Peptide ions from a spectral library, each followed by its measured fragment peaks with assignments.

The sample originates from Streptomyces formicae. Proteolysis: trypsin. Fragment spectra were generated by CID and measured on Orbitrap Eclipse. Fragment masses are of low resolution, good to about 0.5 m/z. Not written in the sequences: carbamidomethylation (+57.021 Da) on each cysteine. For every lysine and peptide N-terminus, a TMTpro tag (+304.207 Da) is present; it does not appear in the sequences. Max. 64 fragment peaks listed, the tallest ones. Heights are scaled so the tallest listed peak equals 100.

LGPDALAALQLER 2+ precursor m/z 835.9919
• 305.20 5
• 376.23 4
• 390.30 9 (a1)
• 417.30 4 (y3)
• 418.33 34 (b1)
• 436.29 5
• 471.74 8
• 475.32 13 (b2)
• 507.25 4
• 543.41 4
• 543.85 6
• 545.22 3 (y4)
• 625.35 7
• 625.84 6
• 658.38 5 (y5)
• 685.39 4
• 686.45 6
• 687.42 51 (b4)
• 695.30 4
• 695.90 7
• 729.43 8 (y6)
• 758.45 10 (b5)
• 762.43 7
• 775.44 9
• 800.45 16 (y7)
• 800.89 3
• 801.37 10
• 815.16 4
• 818.04 5
• 818.44 4
• 826.91 9 (precursor-H2O++)
• 827.46 7
• 871.46 18 (b6)
• 913.54 8 (y8)
• 942.53 11 (b7)
• 984.57 66 (y9)
• 985.08 3
• 985.58 8
• 1013.63 13 (b8)
• 1085.64 5
• 1086.63 5
• 1087.54 4
• 1126.53 6 (b9)
• 1126.85 5
• 1196.64 32 (y11)
• 1197.64 4 (y11 iso1)
• 1204.68 5
• 1253.71 100 (y12)
• 1254.70 22
• 1366.74 10
• 1367.75 6
• 1441.79 11
• 1442.73 4
• 1496.82 19 (b12)
• 1497.76 4 (b12 iso1)
• 1509.82 11
• 1510.85 26
• 1511.80 13
• 1512.74 13
• 1513.83 39
• 1514.81 40
• 1515.81 54
• 1516.84 34
• 1517.79 5
P(correct): 99%